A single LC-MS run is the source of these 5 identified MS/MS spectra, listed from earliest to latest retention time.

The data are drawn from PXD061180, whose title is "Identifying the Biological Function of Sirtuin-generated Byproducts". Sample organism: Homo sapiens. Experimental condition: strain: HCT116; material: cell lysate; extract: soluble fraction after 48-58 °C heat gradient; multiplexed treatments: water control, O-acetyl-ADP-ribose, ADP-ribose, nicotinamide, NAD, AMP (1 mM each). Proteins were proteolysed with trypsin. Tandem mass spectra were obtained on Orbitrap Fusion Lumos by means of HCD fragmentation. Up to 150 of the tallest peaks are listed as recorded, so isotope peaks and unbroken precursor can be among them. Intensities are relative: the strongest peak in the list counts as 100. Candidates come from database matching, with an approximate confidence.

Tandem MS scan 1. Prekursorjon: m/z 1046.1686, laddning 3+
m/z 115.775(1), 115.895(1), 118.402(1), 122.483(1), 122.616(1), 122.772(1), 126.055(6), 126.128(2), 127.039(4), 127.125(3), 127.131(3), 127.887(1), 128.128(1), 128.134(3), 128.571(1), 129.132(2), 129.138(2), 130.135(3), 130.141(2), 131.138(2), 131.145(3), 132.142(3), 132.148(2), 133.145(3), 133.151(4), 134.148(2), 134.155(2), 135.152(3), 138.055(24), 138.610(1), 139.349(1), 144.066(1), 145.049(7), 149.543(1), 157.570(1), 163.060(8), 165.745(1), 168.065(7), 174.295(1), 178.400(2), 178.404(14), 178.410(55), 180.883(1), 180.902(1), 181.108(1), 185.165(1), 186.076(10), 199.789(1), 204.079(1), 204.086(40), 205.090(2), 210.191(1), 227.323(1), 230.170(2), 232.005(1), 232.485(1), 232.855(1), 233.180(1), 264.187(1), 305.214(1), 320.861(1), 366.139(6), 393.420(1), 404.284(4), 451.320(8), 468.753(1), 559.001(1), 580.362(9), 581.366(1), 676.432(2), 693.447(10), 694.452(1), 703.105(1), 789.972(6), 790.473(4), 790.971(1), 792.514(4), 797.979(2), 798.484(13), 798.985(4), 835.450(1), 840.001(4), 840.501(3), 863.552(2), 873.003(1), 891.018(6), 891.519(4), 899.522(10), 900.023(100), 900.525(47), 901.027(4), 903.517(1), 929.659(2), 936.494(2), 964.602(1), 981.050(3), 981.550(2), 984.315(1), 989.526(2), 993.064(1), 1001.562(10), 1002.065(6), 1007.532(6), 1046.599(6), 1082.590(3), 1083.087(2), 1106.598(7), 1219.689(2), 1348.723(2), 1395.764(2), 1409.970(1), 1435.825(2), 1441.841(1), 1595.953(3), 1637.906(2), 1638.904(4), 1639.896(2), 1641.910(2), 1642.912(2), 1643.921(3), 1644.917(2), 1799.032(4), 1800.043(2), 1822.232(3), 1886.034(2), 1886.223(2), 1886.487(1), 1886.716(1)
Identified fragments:
451.320: y1
580.362: y2
693.447: y3
792.514: y4
863.552: y5
964.602: y6
404.284: b1
903.517: b6
138.055: HexNAc fragment oxonium
144.066: HexNAc fragment oxonium
168.065: HexNAc-2H2O oxonium
186.076: HexNAc-H2O oxonium
204.086: HexNAc oxonium
366.139: HexHexNAc oxonium
798.484: Y0++
900.023: Y1++
1001.562: Y2++
1082.590: Y3++
1595.953: Y0
1799.032: Y1
305.214: cleaved tag
126.128: reporter ion
127.125: reporter ion
127.131: reporter ion
128.128: reporter ion
128.134: reporter ion
129.132: reporter ion
129.138: reporter ion
130.135: reporter ion
130.141: reporter ion
131.138: reporter ion
131.145: reporter ion
132.142: reporter ion
132.148: reporter ion
133.145: reporter ion
133.151: reporter ion
134.148: reporter ion
134.155: reporter ion
135.152: reporter ion
205.090: HexNAc oxonium iso1
581.366: y2 iso1
694.452: y3 iso1
798.985: Y0++ iso1
900.525: Y1++ iso1
901.027: Y1++ iso2
1002.065: Y2++ iso1
1083.087: Y3++ iso1
1800.043: Y1 iso1
Candidate: [TMTpro]-VN[Glycan:HexNAc2Hex7]NTAVIEK[TMTpro]
ID confidence: high, 90%
Modified residues: a TMTpro tag on the N-terminus, an N-glycan of composition HexNAc2Hex7 on N2 and a TMTpro tag on K9 | Theoretical neutral mass: 3135.4825 Da | Bonds covered: 7 of 8 | Protein: Transmembrane protein 245 (TMEM245, Q9H330) | Precursor neutral mass: 3135.484 Da | Order taken from the database: none

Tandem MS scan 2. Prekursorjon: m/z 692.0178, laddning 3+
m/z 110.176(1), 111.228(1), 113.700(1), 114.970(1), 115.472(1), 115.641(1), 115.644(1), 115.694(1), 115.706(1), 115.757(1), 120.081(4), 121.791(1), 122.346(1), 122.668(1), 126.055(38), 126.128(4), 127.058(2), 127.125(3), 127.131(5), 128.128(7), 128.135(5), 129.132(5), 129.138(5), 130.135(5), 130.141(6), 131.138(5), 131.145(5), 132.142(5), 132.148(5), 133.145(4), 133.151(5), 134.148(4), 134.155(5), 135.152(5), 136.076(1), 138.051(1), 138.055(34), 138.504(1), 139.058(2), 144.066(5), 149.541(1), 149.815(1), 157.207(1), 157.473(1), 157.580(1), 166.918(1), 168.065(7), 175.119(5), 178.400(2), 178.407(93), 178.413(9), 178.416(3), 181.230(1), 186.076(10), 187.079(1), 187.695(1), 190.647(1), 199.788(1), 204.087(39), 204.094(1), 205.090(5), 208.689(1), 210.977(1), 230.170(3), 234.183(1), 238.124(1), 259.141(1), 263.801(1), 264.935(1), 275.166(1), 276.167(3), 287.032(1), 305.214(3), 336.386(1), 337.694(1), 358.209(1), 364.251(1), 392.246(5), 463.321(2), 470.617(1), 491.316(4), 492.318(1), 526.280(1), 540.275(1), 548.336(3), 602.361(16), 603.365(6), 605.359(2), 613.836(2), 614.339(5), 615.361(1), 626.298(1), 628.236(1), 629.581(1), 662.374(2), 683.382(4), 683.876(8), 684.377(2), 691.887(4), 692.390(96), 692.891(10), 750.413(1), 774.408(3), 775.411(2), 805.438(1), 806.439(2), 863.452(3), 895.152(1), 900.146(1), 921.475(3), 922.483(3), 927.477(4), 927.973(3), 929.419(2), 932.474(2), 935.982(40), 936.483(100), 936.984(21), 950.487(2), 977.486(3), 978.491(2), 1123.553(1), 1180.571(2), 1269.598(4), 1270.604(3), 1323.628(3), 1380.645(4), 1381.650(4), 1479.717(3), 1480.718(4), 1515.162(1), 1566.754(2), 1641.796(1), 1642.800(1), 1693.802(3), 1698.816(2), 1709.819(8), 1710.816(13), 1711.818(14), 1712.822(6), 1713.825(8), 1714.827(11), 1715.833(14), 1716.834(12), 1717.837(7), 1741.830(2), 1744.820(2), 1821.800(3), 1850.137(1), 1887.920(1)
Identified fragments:
175.119: y1
276.167: y2
602.361: y5
774.408: y7
921.475: y8
1323.628: y14
1380.645: y15
1479.717: y16
392.246: b1
491.316: b2
548.336: b3
605.359: b4
806.439: b7
863.452: b8
950.487: b9
1269.598: b12
259.141: y2-NH3
358.209: y3-NH3
932.474: b9-H2O
364.251: a1
463.321: a2
138.055: HexNAc fragment oxonium
144.066: HexNAc fragment oxonium
168.065: HexNAc-2H2O oxonium
186.076: HexNAc-H2O oxonium
204.087: HexNAc oxonium
935.982: Y0++
120.081: imm. F
305.214: cleaved tag
126.128: reporter ion
127.125: reporter ion
127.131: reporter ion
128.128: reporter ion
128.135: reporter ion
129.132: reporter ion
129.138: reporter ion
130.135: reporter ion
130.141: reporter ion
131.138: reporter ion
131.145: reporter ion
132.142: reporter ion
132.148: reporter ion
133.145: reporter ion
133.151: reporter ion
134.148: reporter ion
134.155: reporter ion
135.152: reporter ion
139.058: HexNAc fragment oxonium iso1
187.079: HexNAc-H2O oxonium iso1
205.090: HexNAc oxonium iso1
492.318: b2 iso1
603.365: y5 iso1
775.411: y7 iso1
922.483: y8 iso1
1270.604: b12 iso1
1381.650: y15 iso1
1480.718: y16 iso1
Candidate: [TMTpro]-SVGGSGGGSFGDNLVTR with O-linked sugar of composition HexNAc1 (+203.079 Da); the site is not settled
ID confidence: high, 90%
Precursor neutral mass: 2073.032 Da

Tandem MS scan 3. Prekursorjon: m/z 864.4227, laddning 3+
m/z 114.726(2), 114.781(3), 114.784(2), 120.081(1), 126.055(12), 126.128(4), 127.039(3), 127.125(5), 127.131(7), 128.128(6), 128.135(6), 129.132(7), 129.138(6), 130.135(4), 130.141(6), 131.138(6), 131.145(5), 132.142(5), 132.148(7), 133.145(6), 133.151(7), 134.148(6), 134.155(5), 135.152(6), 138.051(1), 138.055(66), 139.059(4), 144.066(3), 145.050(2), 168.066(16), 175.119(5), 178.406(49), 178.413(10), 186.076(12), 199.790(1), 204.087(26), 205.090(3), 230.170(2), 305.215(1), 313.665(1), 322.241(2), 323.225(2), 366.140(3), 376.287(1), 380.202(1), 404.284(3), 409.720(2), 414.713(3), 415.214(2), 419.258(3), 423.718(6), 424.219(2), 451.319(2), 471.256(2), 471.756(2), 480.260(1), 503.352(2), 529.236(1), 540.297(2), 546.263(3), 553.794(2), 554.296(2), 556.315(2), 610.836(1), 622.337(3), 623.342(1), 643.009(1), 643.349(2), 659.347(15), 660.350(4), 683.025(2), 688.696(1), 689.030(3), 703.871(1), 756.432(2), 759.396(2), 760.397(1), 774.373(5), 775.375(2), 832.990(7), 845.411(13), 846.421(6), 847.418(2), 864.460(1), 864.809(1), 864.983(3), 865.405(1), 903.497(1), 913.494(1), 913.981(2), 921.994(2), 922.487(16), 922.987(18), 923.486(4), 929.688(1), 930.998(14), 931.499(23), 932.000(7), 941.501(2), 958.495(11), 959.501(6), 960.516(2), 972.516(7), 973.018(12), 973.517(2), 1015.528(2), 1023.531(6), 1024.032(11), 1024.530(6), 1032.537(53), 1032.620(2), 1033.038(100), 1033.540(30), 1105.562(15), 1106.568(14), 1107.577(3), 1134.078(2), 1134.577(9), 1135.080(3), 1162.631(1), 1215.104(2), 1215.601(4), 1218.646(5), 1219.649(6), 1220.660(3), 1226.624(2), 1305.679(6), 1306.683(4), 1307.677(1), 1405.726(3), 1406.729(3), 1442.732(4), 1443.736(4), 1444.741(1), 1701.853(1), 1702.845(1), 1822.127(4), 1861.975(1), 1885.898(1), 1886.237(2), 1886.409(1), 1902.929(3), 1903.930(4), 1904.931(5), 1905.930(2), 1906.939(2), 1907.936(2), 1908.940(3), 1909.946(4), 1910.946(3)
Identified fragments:
175.119: y1
546.263: y4
659.347: y5
774.373: y6
845.411: y7
958.495: y8
1105.562: y9
1218.646: y10
1305.679: y11
1442.732: y12
419.258: b1
556.315: b2
643.349: b3
756.432: b4
903.497: b5
529.236: y4-NH3
313.665: b3-NH3++
138.055: HexNAc fragment oxonium
144.066: HexNAc fragment oxonium
168.066: HexNAc-2H2O oxonium
186.076: HexNAc-H2O oxonium
204.087: HexNAc oxonium
366.140: HexHexNAc oxonium
688.696: Y1+++
930.998: Y0++
1032.537: Y1++
1134.078: Y2++
1215.104: Y3++
120.081: imm. F
305.215: cleaved tag
126.128: reporter ion
127.125: reporter ion
127.131: reporter ion
128.128: reporter ion
128.135: reporter ion
129.132: reporter ion
129.138: reporter ion
130.135: reporter ion
130.141: reporter ion
131.138: reporter ion
131.145: reporter ion
132.142: reporter ion
132.148: reporter ion
133.145: reporter ion
133.151: reporter ion
134.148: reporter ion
134.155: reporter ion
135.152: reporter ion
139.059: HexNAc fragment oxonium iso1
205.090: HexNAc oxonium iso1
660.350: y5 iso1
689.030: Y1+++ iso1
775.375: y6 iso1
846.421: y7 iso1
847.418: y7 iso2
931.499: Y0++ iso1
932.000: Y0++ iso2
959.501: y8 iso1
1033.038: Y1++ iso1
1033.540: Y1++ iso2
1106.568: y9 iso1
1107.577: y9 iso2
1215.601: Y3++ iso1
1219.649: y10 iso1
1220.660: y10 iso2
1306.683: y11 iso1
1307.677: y11 iso2
1443.736: y12 iso1
1444.741: y12 iso2
Candidate: [TMTpro]-NHSIFLADINQER carrying about 730 Da of N-glycan of unsettled composition
ID confidence: high, 90%
Precursor neutral mass: 2590.246 Da

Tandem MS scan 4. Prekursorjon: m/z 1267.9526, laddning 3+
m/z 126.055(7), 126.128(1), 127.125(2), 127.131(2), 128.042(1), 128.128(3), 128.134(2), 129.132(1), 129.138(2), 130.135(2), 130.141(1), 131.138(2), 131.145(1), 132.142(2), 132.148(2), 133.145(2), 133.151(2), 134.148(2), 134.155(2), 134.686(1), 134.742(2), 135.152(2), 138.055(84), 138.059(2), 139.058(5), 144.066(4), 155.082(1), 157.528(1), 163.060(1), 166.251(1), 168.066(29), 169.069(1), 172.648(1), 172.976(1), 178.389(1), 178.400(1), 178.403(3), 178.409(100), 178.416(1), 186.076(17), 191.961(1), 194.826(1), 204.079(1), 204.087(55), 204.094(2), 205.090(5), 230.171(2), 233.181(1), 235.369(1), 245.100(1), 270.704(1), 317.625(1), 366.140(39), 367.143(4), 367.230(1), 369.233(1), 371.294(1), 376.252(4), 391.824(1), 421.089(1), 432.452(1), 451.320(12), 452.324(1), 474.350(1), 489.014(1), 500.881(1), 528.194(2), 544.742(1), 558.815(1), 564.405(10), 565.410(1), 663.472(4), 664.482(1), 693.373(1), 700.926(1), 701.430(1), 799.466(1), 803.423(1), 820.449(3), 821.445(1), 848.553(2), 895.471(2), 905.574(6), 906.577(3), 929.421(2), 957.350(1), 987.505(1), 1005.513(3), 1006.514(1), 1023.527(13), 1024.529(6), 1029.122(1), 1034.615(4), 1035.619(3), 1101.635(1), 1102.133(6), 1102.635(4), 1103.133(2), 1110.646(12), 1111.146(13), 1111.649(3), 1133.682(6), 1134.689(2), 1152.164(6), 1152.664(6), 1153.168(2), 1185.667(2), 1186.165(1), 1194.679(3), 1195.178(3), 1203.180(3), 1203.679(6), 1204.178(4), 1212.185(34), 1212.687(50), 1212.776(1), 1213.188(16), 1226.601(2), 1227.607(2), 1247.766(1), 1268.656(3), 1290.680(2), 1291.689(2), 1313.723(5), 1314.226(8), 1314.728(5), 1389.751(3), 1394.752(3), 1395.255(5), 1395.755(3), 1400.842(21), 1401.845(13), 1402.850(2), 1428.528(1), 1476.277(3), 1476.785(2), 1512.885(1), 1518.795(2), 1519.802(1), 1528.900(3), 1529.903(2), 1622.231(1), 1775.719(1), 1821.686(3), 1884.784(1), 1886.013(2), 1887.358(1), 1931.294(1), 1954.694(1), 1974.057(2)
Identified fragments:
451.320: y1
564.405: y2
663.472: y3
848.553: y5
905.574: y6
1034.615: y7
1133.682: y8
1400.842: y11
700.926: y11++
1528.900: y12
376.252: b1
820.449: b5
803.423: b5-NH3
138.055: HexNAc fragment oxonium
144.066: HexNAc fragment oxonium
168.066: HexNAc-2H2O oxonium
186.076: HexNAc-H2O oxonium
204.087: HexNAc oxonium
366.140: HexHexNAc oxonium
528.194: Hex2HexNAc oxonium
1110.646: Y0++
1212.185: Y1++
1313.723: Y2++
1394.752: Y3++
155.082: internal-PG
126.128: reporter ion
127.125: reporter ion
127.131: reporter ion
128.128: reporter ion
128.134: reporter ion
129.132: reporter ion
129.138: reporter ion
130.135: reporter ion
130.141: reporter ion
131.138: reporter ion
131.145: reporter ion
132.142: reporter ion
132.148: reporter ion
133.145: reporter ion
133.151: reporter ion
134.148: reporter ion
134.155: reporter ion
135.152: reporter ion
139.058: HexNAc fragment oxonium iso1
169.069: HexNAc-2H2O oxonium iso1
205.090: HexNAc oxonium iso1
367.143: HexHexNAc oxonium iso1
452.324: y1 iso1
565.410: y2 iso1
664.482: y3 iso1
701.430: y11++ iso1
821.445: b5 iso1
906.577: y6 iso1
1035.619: y7 iso1
1111.146: Y0++ iso1
1111.649: Y0++ iso2
1134.689: y8 iso1
1212.687: Y1++ iso1
1213.188: Y1++ iso2
1314.226: Y2++ iso1
1314.728: Y2++ iso2
1395.255: Y3++ iso1
1395.755: Y3++ iso2
1401.845: y11 iso1
1402.850: y11 iso2
1529.903: y12 iso1
Candidate: [TMTpro]-AN[Glycan:HexNAc3Hex6]TTQPGIVEGGQVLK[TMTpro]
ID confidence: high, 90%
Modified residues: a TMTpro tag on the N-terminus, an N-glycan of composition HexNAc3Hex6 on N2 and a TMTpro tag on K16 | Theoretical neutral mass: 3800.8321 Da | Bonds covered: 10 of 15 | Protein: Integrin alpha-V (ITGAV, P06756) | Precursor neutral mass: 3800.836 Da | Order taken from the database: N2-T4, P6-I8, G12-Q13

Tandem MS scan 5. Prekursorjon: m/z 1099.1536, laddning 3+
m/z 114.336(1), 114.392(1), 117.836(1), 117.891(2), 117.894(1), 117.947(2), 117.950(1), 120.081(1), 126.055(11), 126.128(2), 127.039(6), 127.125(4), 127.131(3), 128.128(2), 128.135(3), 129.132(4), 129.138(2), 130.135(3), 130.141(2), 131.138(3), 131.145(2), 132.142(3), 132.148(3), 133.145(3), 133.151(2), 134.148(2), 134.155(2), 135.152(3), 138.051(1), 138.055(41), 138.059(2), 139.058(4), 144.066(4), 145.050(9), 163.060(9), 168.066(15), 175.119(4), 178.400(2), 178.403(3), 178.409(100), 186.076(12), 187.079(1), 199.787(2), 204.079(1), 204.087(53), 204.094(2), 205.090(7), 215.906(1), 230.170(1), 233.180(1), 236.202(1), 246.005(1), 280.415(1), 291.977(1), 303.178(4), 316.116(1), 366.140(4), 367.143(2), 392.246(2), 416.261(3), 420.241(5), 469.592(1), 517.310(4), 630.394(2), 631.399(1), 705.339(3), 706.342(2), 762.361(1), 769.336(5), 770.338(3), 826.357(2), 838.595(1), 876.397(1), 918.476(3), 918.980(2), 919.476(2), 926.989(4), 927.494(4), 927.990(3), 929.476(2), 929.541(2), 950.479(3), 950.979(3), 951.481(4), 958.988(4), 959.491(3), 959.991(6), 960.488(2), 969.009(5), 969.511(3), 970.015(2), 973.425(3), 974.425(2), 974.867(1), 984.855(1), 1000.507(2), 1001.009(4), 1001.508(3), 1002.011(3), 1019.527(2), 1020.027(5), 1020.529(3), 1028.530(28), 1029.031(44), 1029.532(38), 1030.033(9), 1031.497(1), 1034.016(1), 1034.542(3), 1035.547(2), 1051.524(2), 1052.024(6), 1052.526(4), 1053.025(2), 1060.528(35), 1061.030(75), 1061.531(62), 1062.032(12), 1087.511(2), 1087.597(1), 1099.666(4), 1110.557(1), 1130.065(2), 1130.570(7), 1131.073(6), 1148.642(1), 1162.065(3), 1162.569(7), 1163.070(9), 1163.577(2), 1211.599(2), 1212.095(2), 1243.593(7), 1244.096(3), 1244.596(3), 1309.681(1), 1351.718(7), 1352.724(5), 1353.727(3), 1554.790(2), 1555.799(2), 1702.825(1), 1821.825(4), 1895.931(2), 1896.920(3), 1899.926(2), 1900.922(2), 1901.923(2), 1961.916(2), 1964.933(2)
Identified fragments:
175.119: y1
303.178: y2
416.261: y3
517.310: y4
630.394: y5
1148.642: y10
420.241: b1
769.336: b4
826.357: b5
973.425: b6
705.339: b4-CH4SO
762.361: b5-CH4SO
392.246: a1
138.055: HexNAc fragment oxonium
144.066: HexNAc fragment oxonium
168.066: HexNAc-2H2O oxonium
186.076: HexNAc-H2O oxonium
204.087: HexNAc oxonium
366.140: HexHexNAc oxonium
958.988: Y0++
1060.528: Y1++
1162.065: Y2++
120.081: imm. F
126.128: reporter ion
127.125: reporter ion
127.131: reporter ion
128.128: reporter ion
128.135: reporter ion
129.132: reporter ion
129.138: reporter ion
130.135: reporter ion
130.141: reporter ion
131.138: reporter ion
131.145: reporter ion
132.142: reporter ion
132.148: reporter ion
133.145: reporter ion
133.151: reporter ion
134.148: reporter ion
134.155: reporter ion
135.152: reporter ion
139.058: HexNAc fragment oxonium iso1
187.079: HexNAc-H2O oxonium iso1
205.090: HexNAc oxonium iso1
367.143: HexHexNAc oxonium iso1
631.399: y5 iso1
706.342: b4-CH4SO iso1
770.338: b4 iso1
959.491: Y0++ iso1
959.991: Y0++ iso2
960.488: Y0++ iso3
974.425: b6 iso1
1061.030: Y1++ iso1
1061.531: Y1++ iso2
1062.032: Y1++ iso3
1162.569: Y2++ iso1
1163.070: Y2++ iso2
1163.577: Y2++ iso3
Candidate: [TMTpro]-DM[Oxidation]SDGFISN[Glycan:HexNAc2Hex6]LTIQR
ID confidence: high, 90%
Modified residues: a TMTpro tag on the N-terminus, oxidation on M2 and an N-glycan of composition HexNAc2Hex6 on N9 | Theoretical neutral mass: 3294.4391 Da | Bonds covered: 9 of 13 | Protein: Prolyl 4-hydroxylase subunit alpha-1 (P4HA1, P13674) | Precursor neutral mass: 3294.439 Da | Order taken from the database: M2-D4, I7-N9